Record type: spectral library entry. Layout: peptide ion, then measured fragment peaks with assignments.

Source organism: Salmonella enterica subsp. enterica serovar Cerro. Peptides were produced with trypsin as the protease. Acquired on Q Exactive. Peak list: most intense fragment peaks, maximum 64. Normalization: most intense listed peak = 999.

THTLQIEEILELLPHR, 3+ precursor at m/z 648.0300
136.08	63	?
143.12	37	?
171.11	31	?
175.12	398	y1
176.04	102	?
195.09	67	?
199.18	81	?
201.12	36	?
205.12	30	y3(2+)
215.14	155	?
217.14	82	?
227.18	37	?
235.12	94	?
239.11	153	b2
243.13	203	?
246.16	76	?
246.24	215	?
252.15	34	?
259.09	96	?
295.11	170	?
300.16	66	?
305.10	71	?
312.18	33	y2
323.11	368	?
340.16	98	b3
356.22	32	internal EIL
359.24	221	?
362.12	163	?
372.18	63	internal IEE
380.13	999	?
392.20	124	y3-17
409.23	727	y3
435.23	36	b4-18
453.24	64	b4
474.27	266	?
476.74	70	b8(2+)
493.21	135	?
522.32	308	y4
564.30	29	?
581.30	228	b5
587.35	256	?
599.31	126	?
604.24	32	?
631.31	168	?
635.40	351	y5
640.32	35	?
658.39	676	?
677.38	28	?
693.30	30	?
694.39	179	b6
764.44	469	y6
769.42	86	?
787.43	965	?
806.41	29	b7-17
823.44	142	b7
877.52	335	y7
900.52	259	?
934.46	36	b8-18
952.47	389	b8
957.53	448	?
990.61	65	y8
1065.56	190	b9
1119.66	70	y9
1307.69	62	b11
P(correct): 0.99